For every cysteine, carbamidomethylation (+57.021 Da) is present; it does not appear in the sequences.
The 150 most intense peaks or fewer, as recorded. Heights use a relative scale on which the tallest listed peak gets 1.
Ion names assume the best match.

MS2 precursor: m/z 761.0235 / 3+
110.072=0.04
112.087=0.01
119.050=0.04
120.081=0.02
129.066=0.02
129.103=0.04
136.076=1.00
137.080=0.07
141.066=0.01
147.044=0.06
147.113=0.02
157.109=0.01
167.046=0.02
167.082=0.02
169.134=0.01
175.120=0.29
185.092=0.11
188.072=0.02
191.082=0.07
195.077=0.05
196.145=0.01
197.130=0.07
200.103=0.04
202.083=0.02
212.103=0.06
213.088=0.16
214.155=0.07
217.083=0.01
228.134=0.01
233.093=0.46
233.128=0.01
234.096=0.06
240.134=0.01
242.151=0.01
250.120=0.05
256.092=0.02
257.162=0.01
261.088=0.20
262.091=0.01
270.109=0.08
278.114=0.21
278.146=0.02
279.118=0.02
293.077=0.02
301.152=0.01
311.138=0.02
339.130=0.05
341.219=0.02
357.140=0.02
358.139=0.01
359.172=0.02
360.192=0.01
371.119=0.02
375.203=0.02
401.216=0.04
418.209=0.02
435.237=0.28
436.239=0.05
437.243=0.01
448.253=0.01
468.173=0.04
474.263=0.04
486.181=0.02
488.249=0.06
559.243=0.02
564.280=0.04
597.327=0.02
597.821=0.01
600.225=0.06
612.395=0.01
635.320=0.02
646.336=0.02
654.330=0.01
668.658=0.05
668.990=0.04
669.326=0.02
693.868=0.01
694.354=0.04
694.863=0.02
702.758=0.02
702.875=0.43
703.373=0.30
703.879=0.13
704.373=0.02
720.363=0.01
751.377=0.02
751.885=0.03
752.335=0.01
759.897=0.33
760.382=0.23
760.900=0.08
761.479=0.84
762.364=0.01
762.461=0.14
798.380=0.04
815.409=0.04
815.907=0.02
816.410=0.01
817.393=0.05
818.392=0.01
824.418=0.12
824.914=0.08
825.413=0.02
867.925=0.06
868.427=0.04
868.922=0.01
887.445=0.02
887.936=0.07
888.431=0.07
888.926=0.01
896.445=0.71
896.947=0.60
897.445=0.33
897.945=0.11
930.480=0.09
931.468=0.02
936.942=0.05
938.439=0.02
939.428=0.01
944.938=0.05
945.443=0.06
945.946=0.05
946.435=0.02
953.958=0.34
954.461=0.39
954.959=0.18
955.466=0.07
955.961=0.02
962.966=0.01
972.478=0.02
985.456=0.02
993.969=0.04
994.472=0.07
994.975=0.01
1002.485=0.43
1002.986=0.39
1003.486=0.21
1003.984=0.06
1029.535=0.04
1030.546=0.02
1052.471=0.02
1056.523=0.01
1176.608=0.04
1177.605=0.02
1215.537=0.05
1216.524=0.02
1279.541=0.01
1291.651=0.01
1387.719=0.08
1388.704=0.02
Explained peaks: y1 +R = 175.120, y3 +PY = 435.237, y4 +E = 564.280, y7^2 +LNR = 474.263, y9^2 +FV = 597.327, y11^2 +PN = 702.875, y13^2 +EN = 824.418, y15^2 +GS = 896.445, y16^2 +D = 953.958, y17^2 +P = 1002.485, y17^3 = 668.658, b2 +YN = 278.114, y1-H2O = 157.109, y3-NH3 = 418.209, y6-NH3 = 817.393, y7-NH3 = 930.480, y11-NH3 = 1387.719, y11-H2O^2 = 693.868, y12-NH3^2 = 751.377, y13-H2O^2 = 815.409, y15-H2O^2 = 887.445, y15-NH3^2 = 887.936, y17-NH3^2 = 993.969, b2-NH3 = 261.088, b3-NH3 = 358.139, a2 = 250.120, int PD-CO = 185.092, int NP = 212.103, int PD = 213.088, int SE = 217.083, int LN = 228.134, int PDG = 270.109, int PDGS = 357.140, int PNF = 359.172, int PDGSE = 486.181, int PDGSEN = 600.225, imm. R-NH3 = 112.087, imm. F = 120.081, imm. Y = 136.076, imm. Y M+1 = 137.080, b2-NH3 M+1 = 262.091, b2 M+1 = 279.118, y3 M+1 = 436.239, y3 M+2 = 437.243, y17^3 M+1 = 668.990, y17^3 M+2 = 669.326, y11^2 M+1 = 703.373, y11^2 M+2 = 703.879, y12-NH3^2 M+1 = 751.885, y13-H2O^2 M+1 = 815.907, y13-H2O^2 M+2 = 816.410, y6-NH3 M+1 = 818.392, y13^2 M+1 = 824.914, y13^2 M+2 = 825.413, y15-NH3^2 M+1 = 888.431, y15-NH3^2 M+2 = 888.926, y15^2 M+1 = 896.947, y15^2 M+2 = 897.445, y15^2 M+3 = 897.945, y16^2 M+1 = 954.461, y16^2 M+2 = 954.959, y16^2 M+3 = 955.466, y17-NH3^2 M+1 = 994.472, y17-NH3^2 M+2 = 994.975, y17^2 M+1 = 1002.986, y17^2 M+2 = 1003.486, y17^2 M+3 = 1003.984
Interpretation: YNPDGSENPNFVLNREPYR
Certainty: 99%
Other possibilities: none
Modified residues: none
Error: -3.2 ppm
Share of listed intensity explained: 67%
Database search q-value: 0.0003
Neutral mass: 2280.049 Da

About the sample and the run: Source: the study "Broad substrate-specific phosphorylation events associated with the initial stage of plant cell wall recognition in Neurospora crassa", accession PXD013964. This sample is of Neurospora crassa origin. Experimental condition: strain: FGSC 2489; genotype: wild type; medium: Vogel's salts, pre-grown on 2% sucrose; treatment: cellobiose; dose: 0.5%; time: 2 minute. Enzyme: trypsin. Spectrometer: Q Exactive.